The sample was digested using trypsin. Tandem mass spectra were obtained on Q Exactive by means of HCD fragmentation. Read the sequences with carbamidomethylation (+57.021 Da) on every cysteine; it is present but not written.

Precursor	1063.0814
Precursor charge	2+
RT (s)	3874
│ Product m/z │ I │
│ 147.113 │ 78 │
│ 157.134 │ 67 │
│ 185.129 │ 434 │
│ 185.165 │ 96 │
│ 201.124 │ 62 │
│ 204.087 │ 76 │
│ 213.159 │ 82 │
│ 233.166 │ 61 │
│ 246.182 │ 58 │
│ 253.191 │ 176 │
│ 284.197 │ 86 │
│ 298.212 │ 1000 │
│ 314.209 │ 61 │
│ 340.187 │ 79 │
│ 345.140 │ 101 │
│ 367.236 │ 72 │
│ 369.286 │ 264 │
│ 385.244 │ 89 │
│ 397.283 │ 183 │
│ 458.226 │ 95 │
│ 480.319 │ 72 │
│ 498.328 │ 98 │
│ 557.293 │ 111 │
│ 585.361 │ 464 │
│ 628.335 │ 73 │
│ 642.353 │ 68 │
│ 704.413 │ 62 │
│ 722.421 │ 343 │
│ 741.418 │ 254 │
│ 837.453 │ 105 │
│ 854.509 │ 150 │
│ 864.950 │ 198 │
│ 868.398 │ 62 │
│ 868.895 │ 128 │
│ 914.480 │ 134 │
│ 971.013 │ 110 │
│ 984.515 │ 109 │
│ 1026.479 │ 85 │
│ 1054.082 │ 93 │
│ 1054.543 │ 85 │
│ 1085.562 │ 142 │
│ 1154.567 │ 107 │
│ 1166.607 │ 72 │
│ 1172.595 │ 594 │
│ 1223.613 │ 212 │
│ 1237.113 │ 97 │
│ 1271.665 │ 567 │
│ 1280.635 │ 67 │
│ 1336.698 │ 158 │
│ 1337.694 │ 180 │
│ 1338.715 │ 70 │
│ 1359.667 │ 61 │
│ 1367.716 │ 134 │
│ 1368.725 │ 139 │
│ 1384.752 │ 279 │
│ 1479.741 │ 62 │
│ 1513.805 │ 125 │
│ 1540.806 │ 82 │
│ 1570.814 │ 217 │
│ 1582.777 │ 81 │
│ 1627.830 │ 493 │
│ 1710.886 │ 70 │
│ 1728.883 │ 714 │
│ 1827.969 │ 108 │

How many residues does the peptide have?
It contains 20 residues.

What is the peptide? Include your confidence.
LALVTGGEIVSTFDHPELVK
Confidence in the match: high, 99%

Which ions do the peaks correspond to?
147.113 → y1+
157.134 → a2+
185.129 → b2+
185.165 → internal LV-CO
201.124 → internal VT
213.159 → internal LV
246.182 → y2+
284.197 → internal ALV
298.212 → b3+
314.209 → internal LVT
340.187 → internal PEL
345.140 → internal TGGE
369.286 → a4+
385.244 → internal ALVT
397.283 → b4+
480.319 → b5-H2O+
498.328 → b5+
585.361 → y5+
704.413 → y6-H2O+
722.421 → y6+
741.418 → b8+
837.453 → y7+
854.509 → b9+
864.950 → y16++
914.480 → y17++
971.013 → y18++
984.515 → y8+
1054.082 → parent-H2O++
1085.562 → y9+
1172.595 → y10+
1271.665 → y11+
1367.716 → y12-NH3+
1368.725 → y12-NH3+ iso1
1384.752 → y12+
1513.805 → y13+
1540.806 → b15+
1570.814 → y14+
1627.830 → y15+
1710.886 → y16-H2O+
1728.883 → y16+
1827.969 → y17+

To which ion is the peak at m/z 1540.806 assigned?
Identity of m/z 1540.806: b15+ - the first 15 residues (LALVTGGEIVSTFDH), charge 1+.

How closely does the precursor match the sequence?
Computed m/z 1063.0806, giving +0.7 ppm error.

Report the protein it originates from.
T-complex protein 1 subunit beta (PSYICH_LOCUS1455, A0A9P0G3Q7), residues 322 to 341.